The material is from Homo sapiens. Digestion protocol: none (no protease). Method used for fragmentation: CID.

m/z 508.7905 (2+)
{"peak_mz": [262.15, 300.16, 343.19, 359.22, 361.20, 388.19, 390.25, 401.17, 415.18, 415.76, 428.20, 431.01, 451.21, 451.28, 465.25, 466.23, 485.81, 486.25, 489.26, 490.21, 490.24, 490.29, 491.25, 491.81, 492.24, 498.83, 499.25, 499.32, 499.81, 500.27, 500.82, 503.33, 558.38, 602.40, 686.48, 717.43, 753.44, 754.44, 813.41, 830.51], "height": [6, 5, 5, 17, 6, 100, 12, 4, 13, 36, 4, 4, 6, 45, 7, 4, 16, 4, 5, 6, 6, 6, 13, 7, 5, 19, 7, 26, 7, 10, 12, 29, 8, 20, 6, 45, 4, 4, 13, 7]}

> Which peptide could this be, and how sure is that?
DAIDVLKSR (0.99)

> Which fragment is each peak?
| m/z | ion |
|---|---|
| 262.15 | y2+ |
| 390.25 | y3+ |
| 503.33 | y4+ |
| 602.40 | y5+ |
| 717.43 | y6+ |
| 359.22 | y6++ |
| 830.51 | y7+ |
| 415.76 | y7++ |
| 451.28 | y8++ |
| 300.16 | b3+ |
| 415.18 | b4+ |
| 500.27 | precursor-NH3++ |

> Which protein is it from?
DNA-dependent protein kinase catalytic subunit (PRKDC, P78527), residues 1846 to 1854.

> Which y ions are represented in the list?
y2, y3, y4, y5, y6, y7 and y8.